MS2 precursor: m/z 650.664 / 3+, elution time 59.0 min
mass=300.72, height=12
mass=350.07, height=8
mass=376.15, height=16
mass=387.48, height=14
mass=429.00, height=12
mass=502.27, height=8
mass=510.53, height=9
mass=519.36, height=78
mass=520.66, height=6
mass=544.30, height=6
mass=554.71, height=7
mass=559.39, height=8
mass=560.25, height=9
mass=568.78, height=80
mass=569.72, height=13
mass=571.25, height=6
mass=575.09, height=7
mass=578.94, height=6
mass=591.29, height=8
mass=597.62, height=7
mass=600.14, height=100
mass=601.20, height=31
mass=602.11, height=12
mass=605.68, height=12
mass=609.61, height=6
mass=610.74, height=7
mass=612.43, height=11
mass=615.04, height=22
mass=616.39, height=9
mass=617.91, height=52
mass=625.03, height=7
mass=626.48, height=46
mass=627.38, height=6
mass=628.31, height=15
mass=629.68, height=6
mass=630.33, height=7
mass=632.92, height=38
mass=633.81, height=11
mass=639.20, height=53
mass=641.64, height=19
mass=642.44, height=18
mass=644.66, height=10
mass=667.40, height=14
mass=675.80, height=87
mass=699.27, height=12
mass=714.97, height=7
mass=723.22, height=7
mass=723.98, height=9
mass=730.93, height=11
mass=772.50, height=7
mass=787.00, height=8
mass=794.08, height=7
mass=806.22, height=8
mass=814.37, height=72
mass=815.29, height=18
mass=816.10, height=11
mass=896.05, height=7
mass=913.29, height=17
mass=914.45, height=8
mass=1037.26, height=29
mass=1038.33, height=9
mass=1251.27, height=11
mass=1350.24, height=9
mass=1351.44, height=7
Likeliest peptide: (tmt)-FNSDTNEVDVPLNTR
Conf.: 0.99
Modifications: a TMT 6/10/11-plex tag on the N-terminus
Calculated mass: 1948.9693 Da
Explained intensity: 54%
Bonds covered: 6 of 14
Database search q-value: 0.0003
Neutral mass: 1948.970 Da
Peak annotations: y5 2+ 300.72 | y6 2+ 350.07 | b7 2+ 519.36 | b8 2+ 568.78 | y10 2+ 578.94 | y5 600.14 | y5 13C 601.20 | b9 2+ 626.48 | y11 2+ 629.68 | precursor-H2O 3+ 644.66 | b10 2+ 675.80 | y6 699.27 | b5 794.08 | y7 814.37 | y7 13C 815.29 | y8 913.29 | y8 13C 914.45 | b7 1037.26 | b7 13C 1038.33 | b9 1251.27

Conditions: The sample analysed here came from Homo sapiens. Conditions of this sample: material: cells (streptavidin-enriched proximity-labeled proteins); genotype: doxycycline-inducible AT1R-APEX overexpression; extract: biotin-streptavidin enrichment; method: TMT multiplexed labeling, Orbitrap. Digestion protease: trypsin. Frag. method: CID. Fragment tolerance: 0.5 m/z.